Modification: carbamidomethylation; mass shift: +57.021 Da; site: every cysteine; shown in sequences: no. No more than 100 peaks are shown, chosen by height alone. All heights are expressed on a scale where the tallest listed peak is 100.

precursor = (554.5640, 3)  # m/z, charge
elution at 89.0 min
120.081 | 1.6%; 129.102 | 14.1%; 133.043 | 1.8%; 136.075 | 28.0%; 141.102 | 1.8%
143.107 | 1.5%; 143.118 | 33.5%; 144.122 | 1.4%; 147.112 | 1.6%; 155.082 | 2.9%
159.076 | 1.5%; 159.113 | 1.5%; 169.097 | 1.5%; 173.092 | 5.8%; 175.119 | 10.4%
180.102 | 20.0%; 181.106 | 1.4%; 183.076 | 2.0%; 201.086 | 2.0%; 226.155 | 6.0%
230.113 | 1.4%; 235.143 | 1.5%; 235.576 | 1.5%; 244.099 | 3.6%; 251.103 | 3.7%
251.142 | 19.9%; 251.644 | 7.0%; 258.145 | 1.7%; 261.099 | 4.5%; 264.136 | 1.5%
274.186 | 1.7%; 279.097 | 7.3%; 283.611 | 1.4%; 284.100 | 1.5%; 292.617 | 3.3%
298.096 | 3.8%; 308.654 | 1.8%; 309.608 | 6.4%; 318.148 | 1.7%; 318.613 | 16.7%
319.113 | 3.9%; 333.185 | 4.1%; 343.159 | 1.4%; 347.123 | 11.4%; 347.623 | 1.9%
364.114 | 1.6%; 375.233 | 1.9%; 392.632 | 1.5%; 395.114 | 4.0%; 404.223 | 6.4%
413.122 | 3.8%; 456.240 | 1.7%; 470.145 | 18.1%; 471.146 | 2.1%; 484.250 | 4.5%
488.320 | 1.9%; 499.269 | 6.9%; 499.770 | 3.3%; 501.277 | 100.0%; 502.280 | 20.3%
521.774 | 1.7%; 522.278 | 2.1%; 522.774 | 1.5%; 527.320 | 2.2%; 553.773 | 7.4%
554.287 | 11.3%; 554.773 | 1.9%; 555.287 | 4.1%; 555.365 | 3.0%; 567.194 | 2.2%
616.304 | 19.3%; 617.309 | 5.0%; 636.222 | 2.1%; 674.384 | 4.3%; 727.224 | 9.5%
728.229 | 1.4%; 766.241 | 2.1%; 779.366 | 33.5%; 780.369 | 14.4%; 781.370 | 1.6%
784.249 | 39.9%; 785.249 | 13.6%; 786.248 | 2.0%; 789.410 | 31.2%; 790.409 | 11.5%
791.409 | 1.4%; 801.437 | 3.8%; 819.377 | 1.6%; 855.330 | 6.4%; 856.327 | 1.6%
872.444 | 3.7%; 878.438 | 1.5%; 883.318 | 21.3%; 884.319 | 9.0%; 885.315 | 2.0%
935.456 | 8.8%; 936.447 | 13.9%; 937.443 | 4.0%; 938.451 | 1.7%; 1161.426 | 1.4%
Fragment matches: 175.119 y1 +R, 333.185 y3 +SA, 404.223 y4 +A, 501.277 y5 +P, 251.142 y5++, 616.304 y6 +D, 308.654 y6++, 779.366 y7 +Y, 878.438 y8 +V, 935.456 y9 +G, 298.096 b2 +HC, 413.122 b3 +D, 470.145 b4 +G, 235.576 b4++, 567.194 b5 +P, 284.100 b5++, 727.224 b6 +C, 364.114 b6++, 784.249 b7 +G, 392.632 b7++, 883.318 b8 +V, 484.250 y5-NH3, 395.114 b3-H2O, 766.241 b7-H2O, 141.102 PA-CO internal, 155.082 GP internal, 159.076 AS internal, 169.097 PA internal, 230.113 ASA internal, 251.103 YD-CO internal, 279.097 YD internal, 133.043 immonium C(cam), 136.075 immonium Y, 251.644 y5++ iso1, 471.146 b4 iso1, 502.280 y5 iso1, 617.309 y6 iso1, 728.229 b6 iso1, 780.369 y7 iso1, 781.370 y7 iso2, 785.249 b7 iso1, 786.248 b7 iso2, 884.319 b8 iso1, 885.315 b8 iso2
Assignment: HCDGPCGVYDPASAR
Conf.: 99%
Close rivals: n/a
Modified residues: only the fixed ones; Monoisotopic mass: 1660.6722 Da; Mass error: -1.2 ppm; Explained intensity: 60%; Bonds covered: 12 of 14; Neutral mass: 1660.670 Da; Peptide ends: one end was not made by the enzyme; Residues the ladder does not order: H1-C2, S13-A14

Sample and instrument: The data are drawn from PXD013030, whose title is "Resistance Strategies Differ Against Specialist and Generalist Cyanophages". The study examines how naturally resistant marine Synechococcus cyanobacteria resist infection by specialist and generalist cyanophages, and whether resistance acts outside the cell (blocking entry) or inside it (arrest during infection). Proteomics was run on cyanobacterial cultures infected with cyanophages, plus an uninfected culture. The sample: organism: Synechococcus; treatment: cyanophage infection. Proteolytic enzyme: trypsin. Peptides were fragmented with HCD and the spectra were recorded on Q Exactive.